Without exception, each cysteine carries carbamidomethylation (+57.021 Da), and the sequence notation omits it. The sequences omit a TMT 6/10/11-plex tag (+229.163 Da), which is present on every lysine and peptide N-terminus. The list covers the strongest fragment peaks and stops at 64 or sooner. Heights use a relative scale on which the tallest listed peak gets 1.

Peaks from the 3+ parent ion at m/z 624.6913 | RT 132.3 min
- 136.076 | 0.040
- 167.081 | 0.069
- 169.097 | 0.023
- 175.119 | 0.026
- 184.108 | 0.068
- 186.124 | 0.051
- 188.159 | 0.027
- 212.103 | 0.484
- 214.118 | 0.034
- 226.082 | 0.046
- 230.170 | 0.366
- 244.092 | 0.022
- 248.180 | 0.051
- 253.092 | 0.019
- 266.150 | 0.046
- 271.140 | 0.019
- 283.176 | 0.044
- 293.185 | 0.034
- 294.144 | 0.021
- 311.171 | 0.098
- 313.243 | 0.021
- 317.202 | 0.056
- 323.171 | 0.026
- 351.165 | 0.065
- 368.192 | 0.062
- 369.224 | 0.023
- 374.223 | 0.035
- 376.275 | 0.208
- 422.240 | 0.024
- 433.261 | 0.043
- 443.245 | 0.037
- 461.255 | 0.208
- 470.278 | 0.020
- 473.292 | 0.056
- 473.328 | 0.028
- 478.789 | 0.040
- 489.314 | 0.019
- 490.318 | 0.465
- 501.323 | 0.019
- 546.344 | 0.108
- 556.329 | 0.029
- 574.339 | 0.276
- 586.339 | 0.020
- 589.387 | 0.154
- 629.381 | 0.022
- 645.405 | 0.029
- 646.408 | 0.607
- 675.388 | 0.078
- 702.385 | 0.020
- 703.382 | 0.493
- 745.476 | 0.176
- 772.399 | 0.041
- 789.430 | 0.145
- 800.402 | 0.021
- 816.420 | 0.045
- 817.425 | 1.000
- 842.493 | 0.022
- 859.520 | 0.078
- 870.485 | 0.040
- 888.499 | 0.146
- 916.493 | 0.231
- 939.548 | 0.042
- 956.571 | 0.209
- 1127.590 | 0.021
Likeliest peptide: SGSLENVPNVGVNK
Estimated confidence: 0.99
Formula: C75[13C]8H140N20[15N]2O26
Mass error: +0.1 ppm
Intensity explained: 88%
Bonds covered: 13 of 13
Neutral mass: 1871.052 Da
Explained peaks:
- 136.076 | 0.040 [?]
- 167.081 | 0.069 [?]
- 169.097 | 0.023 [?]
- 175.119 | 0.026 [?]
- 184.108 | 0.068 [int PN-CO]
- 186.124 | 0.051 [int NV-CO]
- 188.159 | 0.027 [?]
- 212.103 | 0.484 [int PN]
- 214.118 | 0.034 [int NV]
- 226.082 | 0.046 [int EN-H2O]
- 230.170 | 0.366 [intact tag]
- 244.092 | 0.022 [int EN]
- 248.180 | 0.051 [?]
- 253.092 | 0.019 [?]
- 266.150 | 0.046 [?]
- 271.140 | 0.019 [int NVG]
- 283.176 | 0.044 [?]
- 293.185 | 0.034 [?]
- 294.144 | 0.021 [?]
- 311.171 | 0.098 [int NVP]
- 313.243 | 0.021 [?]
- 317.202 | 0.056 [b1]
- 323.171 | 0.026 [?]
- 351.165 | 0.065 [?]
- 368.192 | 0.062 [int PNVG]
- 369.224 | 0.023 [?]
- 374.223 | 0.035 [b2]
- 376.275 | 0.208 [y1]
- 422.240 | 0.024 [?]
- 433.261 | 0.043 [a3]
- 443.245 | 0.037 [b3-H2O]
- 461.255 | 0.208 [b3]
- 470.278 | 0.020 [y7-NH3 2+]
- 473.292 | 0.056 [y2-NH3]
- 473.328 | 0.028 [?]
- 478.789 | 0.040 [y7 2+]
- 489.314 | 0.019 [?]
- 490.318 | 0.465 [y2]
- 501.323 | 0.019 [?]
- 546.344 | 0.108 [a4]
- 556.329 | 0.029 [b4-H2O]
- 574.339 | 0.276 [b4]
- 586.339 | 0.020 [?]
- 589.387 | 0.154 [y3]
- 629.381 | 0.022 [y4-NH3]
- 645.405 | 0.029 [?]
- 646.408 | 0.607 [y4]
- 675.388 | 0.078 [a5]
- 702.385 | 0.020 [?]
- 703.382 | 0.493 [b5]
- 745.476 | 0.176 [y5]
- 772.399 | 0.041 [?]
- 789.430 | 0.145 [a6]
- 800.402 | 0.021 [b6-NH3]
- 816.420 | 0.045 [?]
- 817.425 | 1.000 [b6]
- 842.493 | 0.022 [y6-NH3]
- 859.520 | 0.078 [y6]
- 870.485 | 0.040 [?]
- 888.499 | 0.146 [a7]
- 916.493 | 0.231 [b7]
- 939.548 | 0.042 [y7-NH3]
- 956.571 | 0.209 [y7]
- 1127.590 | 0.021 [b9]

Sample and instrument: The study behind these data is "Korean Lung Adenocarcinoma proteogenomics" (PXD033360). Sampled organism(s): Homo sapiens. Digestion of the proteins employed trypsin. These are HCD spectra acquired on Q Exactive.